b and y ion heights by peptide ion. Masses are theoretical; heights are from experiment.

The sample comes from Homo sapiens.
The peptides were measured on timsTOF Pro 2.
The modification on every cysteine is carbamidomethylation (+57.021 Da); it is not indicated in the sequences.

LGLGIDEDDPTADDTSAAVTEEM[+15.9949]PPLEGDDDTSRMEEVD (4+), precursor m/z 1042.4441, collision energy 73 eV
233.113 345 y2
284.197 335 b3
341.218 355 b4
362.156 51 y3
454.302 264 b5
491.198 259 y4
569.329 188 b6
698.372 238 b7
749.286 254 y13++
778.340 269 y6
813.399 304 b8
865.372 249 y7
902.881 999 y16++
928.426 238 b9
966.420 294 y8
976.398 314 y17++
1025.479 304 b10
1040.920 309 y18++
1081.447 193 y9
1126.526 269 b11
1155.965 289 y20++
1196.474 117 y10
1197.563 259 b12
1241.018 177 y22++
1276.536 238 y23++
1311.500 132 y11
1312.590 228 b13
1368.522 426 y12
1427.617 46 b14
1497.565 325 y13
1528.665 355 b15
1610.649 51 y14
1615.697 177 b16
1686.734 142 b17
1707.701 137 y15
1757.771 396 b18
1804.754 147 y16
1838.786 112 b35++
1856.840 172 b19
1951.790 157 y17
1957.887 314 b20

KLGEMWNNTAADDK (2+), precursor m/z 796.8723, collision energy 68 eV
242.186 654 b2
262.140 787 y2
299.208 292 b3
377.167 539 y3
428.250 530 b4
448.204 964 y4
519.241 539 y5
559.291 548 b5
620.289 469 y6
734.332 999 y7
745.370 80 b6
848.374 203 y8
859.413 407 b7
973.456 256 b8
1034.454 521 y9
1074.504 371 b9
1145.541 221 b10
1165.494 442 y10
1216.578 195 b11
1294.537 177 y11
1331.605 212 b12
1351.558 274 y12
1446.632 495 b13
1464.642 318 y13

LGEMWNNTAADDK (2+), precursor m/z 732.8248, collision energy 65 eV
171.113 303 b2
262.140 999 y2
300.155 686 b3
377.167 427 y3
431.196 231 b4
448.204 574 y4
519.241 514 y5
617.275 105 b5
620.289 654 y6
731.318 70 b6
734.332 264 y7
848.374 863 y8
1017.446 103 b9
1034.454 836 y9
1165.494 201 y10
1294.537 65 y11
1318.537 42 b12
1351.558 84 y12

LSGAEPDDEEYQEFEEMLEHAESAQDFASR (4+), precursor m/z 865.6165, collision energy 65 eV
329.182 500 b4
333.188 633 y3
441.209 599 y8++
458.225 533 b5
480.257 999 y4
541.249 278 y10++
595.283 655 y5
609.779 888 y11++
670.304 500 b7
674.300 555 y12++
723.342 522 y6
730.842 733 y13++
785.331 855 b8
794.379 244 y7
796.362 721 y14++
860.883 710 y15++
881.411 655 y8
914.374 488 b9
925.405 289 y16++
998.939 644 y17++
1010.454 233 y9
1043.416 500 b10
1063.460 888 y18++
1081.491 777 y10
1127.490 777 y19++
1189.984 278 b20++
1206.480 244 b11
1209.021 588 y20++
1218.550 533 y11
1334.538 300 b12
1347.592 932 y12
1591.717 433 y14
1720.760 577 y15

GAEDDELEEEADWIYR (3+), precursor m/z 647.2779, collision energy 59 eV
338.182 381 y2
373.135 473 b4
451.266 999 y3
617.205 776 b6
637.346 959 y4
752.373 618 y5
823.410 736 y6
952.452 315 y7
1081.495 552 y8
1117.417 723 b10
1210.537 302 y9

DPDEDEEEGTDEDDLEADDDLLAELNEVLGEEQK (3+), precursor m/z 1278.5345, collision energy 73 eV
275.171 602 y2
533.257 999 y4
572.183 505 b5
590.278 999 y5
701.226 578 b6
703.362 289 y6
802.430 578 y7
830.269 794 b7
931.473 854 y8
959.311 132 b8
1000.987 698 y18++
1045.516 517 y9
1117.380 229 b10
1158.600 578 y10
1287.643 313 y11
1358.680 241 y12
1471.764 229 y13
1476.477 108 b13
1591.504 565 b14

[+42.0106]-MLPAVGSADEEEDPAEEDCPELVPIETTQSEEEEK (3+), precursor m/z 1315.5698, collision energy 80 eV
384.195 743 b3
405.198 816 y3
455.232 317 b4
534.241 231 y4
554.301 889 b5
698.354 634 b7
710.328 792 y12++
750.315 779 y6
979.421 901 y8
1080.469 305 y9
1142.503 110 b11
1271.546 853 b12
1402.103 621 y24++
1419.649 999 y12
1466.624 560 y25++
1696.204 695 y30++

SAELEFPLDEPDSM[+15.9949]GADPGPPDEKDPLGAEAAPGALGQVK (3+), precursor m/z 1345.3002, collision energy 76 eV
288.119 259 b3
401.203 729 b4
530.246 999 b5
544.345 599 y5
556.309 623 y12++
677.314 776 b6
769.457 540 y8
840.494 540 y9
911.531 494 y10
1002.478 388 b9
1030.537 435 y21++
1040.573 846 y11
1111.611 517 y12
1131.520 400 b10
1168.632 329 y13
1378.769 411 y15
1452.190 787 y30++
1516.711 435 y31++
1633.222 118 b32++
1820.753 129 b17

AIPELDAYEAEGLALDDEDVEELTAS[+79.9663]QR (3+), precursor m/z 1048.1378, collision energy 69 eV
185.128 219 b2
282.181 561 b3
303.178 815 y2
411.224 403 b4
470.176 456 y3
524.308 639 b5
541.213 762 y4
556.753 430 y9++
639.335 561 b6
642.261 692 y5
710.372 798 b7
755.345 999 y6
850.357 438 y14++
873.435 245 b8
884.387 394 y7
942.417 131 y16++
1002.478 464 b9
1013.430 447 y8
1035.449 552 y18++
1073.515 473 b10
1112.498 447 y9
1202.558 412 b11
1227.525 298 y10
1259.579 526 b12
1356.568 114 y11
1372.663 202 b13
1443.700 193 b14
1471.595 377 y12
1479.642 683 y26++
1586.622 158 y13
1671.811 342 b16
1699.706 307 y14
1770.743 96 y15
1940.849 184 y17

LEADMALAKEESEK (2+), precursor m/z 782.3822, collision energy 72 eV
243.134 415 b2
276.155 87 y2
314.171 198 b3
363.187 275 y3
429.198 328 b4
492.230 309 y4
560.238 343 b5
621.273 362 y5
631.276 439 b6
744.360 251 b7
749.368 444 y6
820.405 999 y7
933.489 193 y8
1004.526 512 y9
1135.566 179 y10
1250.593 372 y11
1288.609 193 b12
1321.630 488 y12
1450.673 116 y13

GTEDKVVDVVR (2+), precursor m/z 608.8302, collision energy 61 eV
175.119 185 y1
274.187 348 y2
373.256 439 y3
403.146 121 b4
488.283 579 y4
531.241 223 b5
587.351 870 y5
630.309 159 b6
686.420 999 y6
814.515 174 y7
844.405 151 b8
929.541 307 y8
1042.542 106 b10
1058.584 197 y9

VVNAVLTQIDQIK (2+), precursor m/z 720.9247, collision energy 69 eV
199.144 691 b2
260.197 724 y2
313.187 500 b3
384.224 999 b4
388.255 907 y3
483.293 358 b5
503.282 974 y4
616.366 799 y5
744.425 949 y6
845.473 608 y7
938.567 466 b9
958.557 400 y8
1057.625 932 y9
1128.662 233 y10
1242.705 441 y11
1341.774 358 y12

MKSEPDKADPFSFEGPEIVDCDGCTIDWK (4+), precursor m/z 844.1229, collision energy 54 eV
260.143 559 b2
333.192 335 y2
347.175 475 b3
448.219 217 y3
476.217 426 b4
561.303 482 y4
577.734 251 y9++
623.792 377 b11++
662.351 384 y5
667.308 566 b12++
688.297 133 b6
740.842 559 b13++
805.364 531 b14++
805.845 161 y13++
816.392 384 b7
822.381 594 y6
833.875 510 b15++
879.403 175 y7
882.882 356 y15++
887.429 182 b8
946.922 419 b17++
947.403 999 y16++
994.430 384 y8
1002.456 230 b9
1003.464 866 b18++
1110.512 140 b20++
1154.460 91 y9
1190.527 133 b21++
1244.028 133 y21++
1246.577 210 b11
1248.041 419 b22++
1269.487 77 y10
1276.551 461 b23++
1333.609 251 b12
1368.556 377 y11
1480.678 91 b13
1481.640 230 y12
1764.757 342 y15
1893.799 196 y16

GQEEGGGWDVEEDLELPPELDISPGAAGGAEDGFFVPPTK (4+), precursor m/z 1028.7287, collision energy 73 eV
315.130 666 b3
442.266 999 y4
444.173 614 b4
501.194 170 b5
1015.412 67 b10
1185.087 363 y24++
1264.621 540 y12
1321.642 289 y13
1743.734 244 b16